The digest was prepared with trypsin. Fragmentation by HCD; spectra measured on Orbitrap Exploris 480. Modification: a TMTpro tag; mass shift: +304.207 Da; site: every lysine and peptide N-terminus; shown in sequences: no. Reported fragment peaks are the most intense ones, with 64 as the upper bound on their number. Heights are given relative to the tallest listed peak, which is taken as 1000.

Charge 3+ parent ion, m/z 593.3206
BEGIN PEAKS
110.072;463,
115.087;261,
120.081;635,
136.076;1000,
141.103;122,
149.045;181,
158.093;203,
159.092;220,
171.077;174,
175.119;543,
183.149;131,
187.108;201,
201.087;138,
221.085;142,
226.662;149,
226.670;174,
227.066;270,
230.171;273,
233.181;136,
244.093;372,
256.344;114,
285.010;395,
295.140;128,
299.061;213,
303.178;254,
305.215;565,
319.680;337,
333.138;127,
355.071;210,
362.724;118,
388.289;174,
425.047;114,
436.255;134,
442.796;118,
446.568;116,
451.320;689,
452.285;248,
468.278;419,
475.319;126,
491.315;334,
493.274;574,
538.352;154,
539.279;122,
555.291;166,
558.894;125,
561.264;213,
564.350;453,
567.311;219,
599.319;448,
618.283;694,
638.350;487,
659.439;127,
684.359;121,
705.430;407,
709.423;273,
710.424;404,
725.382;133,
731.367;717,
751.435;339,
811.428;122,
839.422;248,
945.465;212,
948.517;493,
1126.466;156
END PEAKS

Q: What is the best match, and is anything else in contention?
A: MGVIQDVLGEEQR
Probability correct: 99%

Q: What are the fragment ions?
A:
158.093  y1-NH3
175.119  y1
303.178  y2
305.215  tag ion
436.255  b1
493.274  b2
561.264  y4
564.350  a3
618.283  y5
705.430  b4
731.367  y6
945.465  y8
948.517  b6